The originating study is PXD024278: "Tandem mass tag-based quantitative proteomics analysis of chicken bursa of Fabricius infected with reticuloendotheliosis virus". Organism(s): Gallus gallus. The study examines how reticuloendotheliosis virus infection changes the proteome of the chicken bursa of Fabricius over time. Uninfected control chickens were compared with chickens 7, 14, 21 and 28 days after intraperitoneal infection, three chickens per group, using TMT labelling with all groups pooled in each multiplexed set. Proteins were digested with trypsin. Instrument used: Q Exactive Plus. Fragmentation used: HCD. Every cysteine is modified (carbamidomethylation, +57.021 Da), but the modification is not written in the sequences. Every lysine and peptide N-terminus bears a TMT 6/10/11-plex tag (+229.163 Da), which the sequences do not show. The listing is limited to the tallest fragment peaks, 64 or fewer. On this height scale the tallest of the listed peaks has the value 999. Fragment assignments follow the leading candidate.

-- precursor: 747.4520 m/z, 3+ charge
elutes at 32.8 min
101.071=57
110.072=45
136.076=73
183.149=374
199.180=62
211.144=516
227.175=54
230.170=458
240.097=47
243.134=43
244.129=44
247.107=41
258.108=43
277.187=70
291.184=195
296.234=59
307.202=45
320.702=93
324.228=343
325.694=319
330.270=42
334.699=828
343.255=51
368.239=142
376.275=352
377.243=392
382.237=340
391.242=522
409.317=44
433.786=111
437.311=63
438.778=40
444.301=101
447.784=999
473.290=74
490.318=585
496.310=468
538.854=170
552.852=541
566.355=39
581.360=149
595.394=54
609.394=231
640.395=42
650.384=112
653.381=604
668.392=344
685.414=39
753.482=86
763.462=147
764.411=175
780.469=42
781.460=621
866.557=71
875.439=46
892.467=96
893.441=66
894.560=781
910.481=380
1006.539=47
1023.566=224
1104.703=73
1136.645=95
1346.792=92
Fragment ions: 376.275: y1, 490.318: y2, 653.381: y3, 910.481: y5, 1023.566: y6, 1136.645: y7, 1346.792: y9, 343.255: b1, 444.301: b2, 581.360: b3, 291.184: b3^2, 668.392: b4, 334.699: b4^2, 391.242: b5^2, 894.560: b6, 447.784: b6^2, 496.310: b7^2, 1104.703: b8, 552.852: b8^2, 609.394: b9^2, 473.290: y2-17, 764.411: y4-17, 892.467: y5-18, 1006.539: y6-17, 650.384: b4-18, 325.694: b4-18^2, 763.462: b5-18, 382.237: b5-18^2, 438.778: b6-18^2, 640.395: a4, 183.149: int. LP-28, 199.180: int. IL-28, 211.144: int. LP, 227.175: int. IL, 240.097: int. EQ-18, 243.134: int. LE, 258.108: int. EQ, 324.228: int. ILP, 437.311: int. ILPL, 566.355: int. PLLLE, 101.071: immonium Q, 110.072: immonium H, 136.076: immonium Y, 230.170: cleaved tag
Interpretation: LTHSILPLLLEQYNK, probability 0.99
Error: -0.2 ppm
Matched intensity: 83%
Backbone bonds with an ion: 13 of 14
Protein: MMS19 nucleotide excision repair protein (MMS19, A0A8V0ZLK5)
Neutral mass: 2239.334 Da
Residues the ladder does not order: E11-Q12